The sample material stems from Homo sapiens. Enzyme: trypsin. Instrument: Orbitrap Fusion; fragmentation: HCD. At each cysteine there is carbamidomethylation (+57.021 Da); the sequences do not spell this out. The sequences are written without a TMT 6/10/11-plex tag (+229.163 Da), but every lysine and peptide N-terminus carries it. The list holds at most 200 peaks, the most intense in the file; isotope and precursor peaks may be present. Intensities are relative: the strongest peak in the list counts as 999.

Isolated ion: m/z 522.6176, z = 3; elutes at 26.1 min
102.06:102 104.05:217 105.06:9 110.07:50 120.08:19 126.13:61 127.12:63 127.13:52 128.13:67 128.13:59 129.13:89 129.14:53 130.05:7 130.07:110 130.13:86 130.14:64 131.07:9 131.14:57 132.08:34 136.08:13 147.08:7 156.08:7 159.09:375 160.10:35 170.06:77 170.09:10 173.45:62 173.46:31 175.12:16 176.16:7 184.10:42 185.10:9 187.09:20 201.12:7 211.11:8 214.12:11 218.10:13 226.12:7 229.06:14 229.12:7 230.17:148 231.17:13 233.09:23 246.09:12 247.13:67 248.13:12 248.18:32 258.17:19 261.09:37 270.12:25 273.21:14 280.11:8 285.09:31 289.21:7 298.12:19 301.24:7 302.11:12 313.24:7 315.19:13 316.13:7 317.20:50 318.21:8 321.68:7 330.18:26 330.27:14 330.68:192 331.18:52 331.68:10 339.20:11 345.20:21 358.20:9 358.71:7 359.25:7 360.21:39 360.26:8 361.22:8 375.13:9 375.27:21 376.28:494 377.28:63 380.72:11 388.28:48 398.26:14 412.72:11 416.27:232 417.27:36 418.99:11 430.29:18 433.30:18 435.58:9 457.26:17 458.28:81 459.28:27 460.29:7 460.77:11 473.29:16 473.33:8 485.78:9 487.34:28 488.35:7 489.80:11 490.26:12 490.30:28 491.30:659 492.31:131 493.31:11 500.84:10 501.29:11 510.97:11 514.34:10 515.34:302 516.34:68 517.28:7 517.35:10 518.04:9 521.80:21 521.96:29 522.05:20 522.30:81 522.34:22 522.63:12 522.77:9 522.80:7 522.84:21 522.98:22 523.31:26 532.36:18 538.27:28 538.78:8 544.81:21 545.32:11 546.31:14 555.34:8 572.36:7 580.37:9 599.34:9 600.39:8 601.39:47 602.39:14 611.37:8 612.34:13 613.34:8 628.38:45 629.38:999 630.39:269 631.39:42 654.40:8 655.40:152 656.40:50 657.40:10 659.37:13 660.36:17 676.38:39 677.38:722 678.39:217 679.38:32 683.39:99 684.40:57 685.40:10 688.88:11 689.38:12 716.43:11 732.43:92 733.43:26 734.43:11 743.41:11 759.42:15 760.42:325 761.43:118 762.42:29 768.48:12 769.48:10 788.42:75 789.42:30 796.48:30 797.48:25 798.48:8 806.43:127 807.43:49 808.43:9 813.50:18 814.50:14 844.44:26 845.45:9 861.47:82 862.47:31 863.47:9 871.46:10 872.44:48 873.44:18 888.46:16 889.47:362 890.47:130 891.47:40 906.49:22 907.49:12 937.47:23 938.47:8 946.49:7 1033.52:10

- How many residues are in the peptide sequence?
  The peptide is 9 residues long.

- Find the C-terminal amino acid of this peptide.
  It is lysine (K).

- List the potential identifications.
  SVVNMEWDK (confident)

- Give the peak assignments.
  102.06: immonium E | 104.05: immonium M | 105.06: immonium M 13C | 126.13: reporter | 127.12: reporter | 127.13: reporter | 128.13: reporter | 128.13: reporter | 129.13: reporter | 129.14: reporter | 130.13: reporter | 130.14: reporter | 131.14: reporter | 159.09: immonium W | 160.10: immonium W 13C | 214.12: internal-VN | 218.10: internal-NM-CO | 230.17: tag ion | 231.17: tag ion 13C | 233.09: internal-ME-CO | 246.09: internal-NM | 261.09: internal-ME | 289.21: a1 | 298.12: internal-EW-H2O | 302.11: internal-WD | 316.13: internal-EW | 317.20: b1 | 318.21: b1 13C | 330.68: y3-NH3++ | 331.18: y3-NH3++ 13C | 331.68: y3-NH3++ 13C2 | 339.20: y3++ | 359.25: y1-NH3 | 375.13: internal-NME | 376.28: y1 | 377.28: y1 13C | 388.28: a2 | 398.26: b2-H2O | 416.27: b2 | 417.27: b2 13C | 473.29: y2-H2O | 487.34: a3 | 488.35: a3 13C | 491.30: y2 | 492.31: y2 13C | 493.31: y2 13C2 | 515.34: b3 | 516.34: b3 13C | 517.35: b3 13C2 | 601.39: a4 | 602.39: a4 13C | 611.37: b4-H2O | 629.38: b4 | 630.39: b4 13C | 631.39: b4 13C2 | 659.37: y3-H2O | 660.36: y3-NH3 | 677.38: y3 | 678.39: y3 13C | 679.38: y3 13C2 | 732.43: a5 | 733.43: a5 13C | 734.43: a5 13C2 | 760.42: b5 | 761.43: b5 13C | 762.42: b5 13C2 | 788.42: y4-H2O | 789.42: y4-H2O 13C | 806.43: y4 | 807.43: y4 13C | 808.43: y4 13C2 | 861.47: a6 | 862.47: a6 13C | 863.47: a6 13C2 | 871.46: b6-H2O | 872.44: b6-NH3 | 873.44: b6-NH3 13C | 889.47: b6 | 890.47: b6 13C | 891.47: b6 13C2 | 937.47: y5 | 938.47: y5 13C

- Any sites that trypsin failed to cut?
  Missed sites: 0.

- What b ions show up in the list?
  b1, b2, b3, b4, b5 and b6.

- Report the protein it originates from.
  Bifunctional glutamate/proline--tRNA ligase (EPRS1, P07814), residues 483 to 491.